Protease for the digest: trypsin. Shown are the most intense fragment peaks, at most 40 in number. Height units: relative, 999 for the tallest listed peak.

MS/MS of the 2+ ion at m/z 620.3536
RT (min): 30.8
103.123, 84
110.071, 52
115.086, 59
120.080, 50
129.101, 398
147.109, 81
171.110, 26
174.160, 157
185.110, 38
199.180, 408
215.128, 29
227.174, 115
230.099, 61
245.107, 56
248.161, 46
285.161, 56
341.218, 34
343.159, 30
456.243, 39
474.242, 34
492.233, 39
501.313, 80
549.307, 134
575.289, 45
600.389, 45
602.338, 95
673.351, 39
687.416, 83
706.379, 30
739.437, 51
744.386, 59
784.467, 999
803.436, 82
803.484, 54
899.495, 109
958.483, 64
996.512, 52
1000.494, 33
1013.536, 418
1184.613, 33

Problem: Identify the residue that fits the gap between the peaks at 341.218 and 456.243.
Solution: The two peaks differ by 115.025; this matches aspartate (D), residue mass 115.027.

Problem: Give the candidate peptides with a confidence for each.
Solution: LINDPSVVLNR
Confidence: 0.99

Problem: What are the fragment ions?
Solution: 784.467 (y7), 1013.536 (y9), 199.180 (a2), 227.174 (b2), 899.495 (y8), 687.416 (y6), 501.313 (y4), 996.512 (y9-NH3), 600.389 (y5), 456.243 (b4), 341.218 (b3), 343.159 (int. IND)
Probable second peptide in the scan: KATETAAAVDVPALEM[Oxidation]VK/3 at m/z 620.66, with 673.351 (b7), 706.379 (y6), 744.386 (b8), 803.436 (y7), 958.483 (b10)